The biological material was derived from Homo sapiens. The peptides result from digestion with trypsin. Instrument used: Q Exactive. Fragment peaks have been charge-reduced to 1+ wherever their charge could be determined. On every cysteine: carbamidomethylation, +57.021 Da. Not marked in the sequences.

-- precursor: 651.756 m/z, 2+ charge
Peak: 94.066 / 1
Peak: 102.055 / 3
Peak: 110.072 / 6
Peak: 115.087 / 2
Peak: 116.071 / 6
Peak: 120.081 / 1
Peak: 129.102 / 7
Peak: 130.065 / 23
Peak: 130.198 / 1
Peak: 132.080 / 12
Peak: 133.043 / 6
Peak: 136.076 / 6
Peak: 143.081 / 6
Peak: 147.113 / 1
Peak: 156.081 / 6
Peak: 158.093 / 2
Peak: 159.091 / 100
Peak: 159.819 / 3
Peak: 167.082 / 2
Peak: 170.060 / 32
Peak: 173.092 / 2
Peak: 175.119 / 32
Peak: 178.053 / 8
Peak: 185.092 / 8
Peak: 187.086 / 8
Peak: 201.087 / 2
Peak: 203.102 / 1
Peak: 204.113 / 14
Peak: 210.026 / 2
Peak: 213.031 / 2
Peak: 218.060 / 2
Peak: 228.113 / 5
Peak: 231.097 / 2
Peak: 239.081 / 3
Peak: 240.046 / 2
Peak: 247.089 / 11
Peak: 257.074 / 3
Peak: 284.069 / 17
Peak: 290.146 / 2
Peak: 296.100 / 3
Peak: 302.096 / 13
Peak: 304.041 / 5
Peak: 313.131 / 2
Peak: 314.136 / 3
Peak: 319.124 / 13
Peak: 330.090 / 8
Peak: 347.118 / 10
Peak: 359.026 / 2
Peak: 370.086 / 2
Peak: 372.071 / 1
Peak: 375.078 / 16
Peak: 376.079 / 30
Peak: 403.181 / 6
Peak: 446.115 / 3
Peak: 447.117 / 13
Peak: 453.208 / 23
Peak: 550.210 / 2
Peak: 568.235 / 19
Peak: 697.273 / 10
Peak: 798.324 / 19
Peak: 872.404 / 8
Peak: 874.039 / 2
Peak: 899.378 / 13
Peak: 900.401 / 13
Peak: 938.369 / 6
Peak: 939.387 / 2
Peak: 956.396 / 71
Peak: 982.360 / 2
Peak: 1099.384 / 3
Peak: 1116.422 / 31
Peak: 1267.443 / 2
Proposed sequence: WCGTTEDYDR
Probability correct: 99%
Formula: C54H75N15O21S; Explained intensity: 53%; Cleavages seen: 9 of 9; Protein: 72 kDa type IV collagenase (MMP2, P08253); Protein positions: 316-325; Taxon: Homo sapiens; Precursor neutral mass: 1301.497 Da
Peaks accounted for: 159.091 (imm. W), 956.396 (y8), 175.119 (y1), 1116.422 (y9), 453.208 (y3), 798.324 (y6), 568.235 (y4), 319.124 (a2), 899.378 (y7), 697.273 (y5), 347.118 (b2), 185.092 (TT-18 internal), 136.076 (imm. Y), 133.043 (imm. C(cam)), 102.055 (imm. E), 231.097 (TE internal), 218.060 (CG internal), 290.146 (y2), 158.093 (y1-17), 550.210 (y9-17(2+)), 203.102 (TT internal)